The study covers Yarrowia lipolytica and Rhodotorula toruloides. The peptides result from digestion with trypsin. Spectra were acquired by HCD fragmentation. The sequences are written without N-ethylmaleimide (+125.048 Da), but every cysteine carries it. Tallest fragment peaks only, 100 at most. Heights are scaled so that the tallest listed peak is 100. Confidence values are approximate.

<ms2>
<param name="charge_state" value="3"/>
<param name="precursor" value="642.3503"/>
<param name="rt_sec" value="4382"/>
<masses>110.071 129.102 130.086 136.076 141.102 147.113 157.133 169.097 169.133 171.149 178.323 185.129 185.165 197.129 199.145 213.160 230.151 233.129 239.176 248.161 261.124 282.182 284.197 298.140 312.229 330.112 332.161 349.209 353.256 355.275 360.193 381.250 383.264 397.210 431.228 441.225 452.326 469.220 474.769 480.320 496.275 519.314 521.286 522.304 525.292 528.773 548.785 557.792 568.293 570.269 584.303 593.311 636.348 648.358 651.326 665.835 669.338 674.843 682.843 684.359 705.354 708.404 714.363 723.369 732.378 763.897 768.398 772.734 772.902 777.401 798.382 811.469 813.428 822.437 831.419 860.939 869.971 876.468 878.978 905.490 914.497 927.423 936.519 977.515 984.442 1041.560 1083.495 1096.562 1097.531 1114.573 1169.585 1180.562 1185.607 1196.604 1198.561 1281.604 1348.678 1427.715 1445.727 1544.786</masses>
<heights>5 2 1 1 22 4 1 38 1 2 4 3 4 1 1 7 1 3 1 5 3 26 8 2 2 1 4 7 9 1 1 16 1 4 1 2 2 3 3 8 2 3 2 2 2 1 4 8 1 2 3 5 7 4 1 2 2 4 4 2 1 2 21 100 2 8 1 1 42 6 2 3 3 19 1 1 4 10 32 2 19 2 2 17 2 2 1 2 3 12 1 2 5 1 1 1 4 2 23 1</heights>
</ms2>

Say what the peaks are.
147.11	y1
248.16	y2
349.21	y3
519.31	y5
648.36	y6
777.40	y7
876.47	y8
977.52	y9
1114.57	y10
557.79	y10++
1185.61	y11
593.31	y11++
1348.68	y12
674.84	y12++
1445.73	y13
723.37	y13++
1544.79	y14
772.90	y14++
822.44	y15++
878.98	y16++
914.50	y17++
169.10	b2
282.18	b3
381.25	b4
480.32	b5
811.47	b8
474.77	b9++
525.29	b10++
732.38	b14++
129.10	y1-H2O
130.09	y1-NH3
230.15	y2-H2O
1096.56	y10-H2O
548.79	y10-H2O++
584.30	y11-H2O++
665.84	y12-H2O++
1427.72	y13-H2O
714.36	y13-H2O++
763.90	y14-H2O++
813.43	y15-H2O++
869.97	y16-H2O++
905.49	y17-H2O++
141.10	a2
353.26	a4
452.33	a5
636.35	precursor-H2O+++
157.13	int(AL-CO)
169.13	int(VP-CO)
171.15	int(VV-CO)
185.13	int(AL)
185.17	int(LV-CO)
197.13	int(VP)
199.15	int(VV)
213.16	int(LV)
233.13	int(PY-CO)
261.12	int(PY)
284.20	int(ALV)
312.23	int(LVV)
332.16	int(PYA)
360.19	int(VPY)
383.26	int(ALVV)
431.23	int(VPYA)
469.22	int(PYAH)
570.27	int(PYAHT)
669.34	int(PYAHTV)
110.07	imm. H
136.08	imm. Y

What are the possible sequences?
PALVVPYAHTVEEGITTK [99%]